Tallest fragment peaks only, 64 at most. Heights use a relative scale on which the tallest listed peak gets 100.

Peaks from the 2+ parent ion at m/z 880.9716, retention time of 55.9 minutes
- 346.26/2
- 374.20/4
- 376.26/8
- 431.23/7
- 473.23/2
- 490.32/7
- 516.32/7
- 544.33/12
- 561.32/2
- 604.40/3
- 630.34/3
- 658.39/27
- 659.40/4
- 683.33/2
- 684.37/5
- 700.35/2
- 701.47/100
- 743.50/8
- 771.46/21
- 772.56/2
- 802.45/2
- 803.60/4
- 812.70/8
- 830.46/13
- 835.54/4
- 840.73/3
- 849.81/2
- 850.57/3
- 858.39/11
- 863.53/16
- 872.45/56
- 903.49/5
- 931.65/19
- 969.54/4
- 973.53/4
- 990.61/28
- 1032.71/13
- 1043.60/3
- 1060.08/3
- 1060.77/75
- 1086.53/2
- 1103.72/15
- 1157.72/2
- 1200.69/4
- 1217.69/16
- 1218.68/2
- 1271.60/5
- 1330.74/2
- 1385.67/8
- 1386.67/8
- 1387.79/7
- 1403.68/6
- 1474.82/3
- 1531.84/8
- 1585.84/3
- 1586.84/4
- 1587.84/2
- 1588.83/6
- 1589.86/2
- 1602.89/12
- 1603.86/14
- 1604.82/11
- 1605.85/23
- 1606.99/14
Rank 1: (+229.16)-GSGLNLC(+57.02)EPNNK(+229.16) [0.99]
Modifications: a TMT 6/10/11-plex tag on the N-terminus, carbamidomethylation on C7 and a TMT 6/10/11-plex tag on K12 | Calculated mass: 1759.9293 Da | Mass error: -0.3 ppm | Explained intensity: 63% | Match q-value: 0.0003 | Protein: Serotransferrin (TF, P02787) | Taxon: Homo sapiens | Neutral mass: 1759.929 Da | Termini: one end was not made by the enzyme | Order taken from the database: none
Peak assignments: 346.26 (a(2)), 374.20 (b(2)), 376.26 (y(1)), 431.23 (b(3)), 473.23 (y(2)-NH3), 490.32 (y(2)), 516.32 (a(4)), 544.33 (b(4)), 604.40 (y(3)), 630.34 (a(5)), 658.39 (b(5)), 659.40 (b(5)+i), 684.37 (y(4)-NH3), 701.47 (y(4)), 743.50 (a(6)), 771.46 (b(6)), 772.56 (b(6)+i), 830.46 (y(5)), 903.49 (a(7)), 931.65 (b(7)), 973.53 (y(6)-NH3), 990.61 (y(6)), 1043.60 (b(8)-NH3), 1060.77 (b(8)), 1103.72 (y(7)), 1157.72 (b(9)), 1200.69 (y(8)-NH3), 1217.69 (y(8)), 1218.68 (y(8)+i), 1271.60 (b(10)), 1330.74 (y(9)), 1385.67 (b(11)), 1386.67 (b(11)+i), 1474.82 (y(11))

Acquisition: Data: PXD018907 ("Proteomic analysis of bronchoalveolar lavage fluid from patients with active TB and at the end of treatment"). The analysed material came from Homo sapiens. Exploratory study of the host proteome in bronchoalveolar lavage fluid supernatant from tuberculosis patients, comparing active pretreatment TB cases with clinically cured patients at the end of standard 6-month therapy (one of whom later relapsed). All ten patient samples were multiplexed in a single TMT 10-plex set and fractionated into 10 fractions before LC-MS. The sample: material: bronchoalveolar lavage fluid supernatant; mixed groups: active TB pretreatment and end of treatment in one TMT set; extract: albumin and IgG depleted, C18 StageTip fractionated peptides; fraction: fraction 5. The digesting enzyme was trypsin. Instrument = Orbitrap Fusion Lumos; fragmentation = CID. Fragment m/z values are accurate only to about 0.5.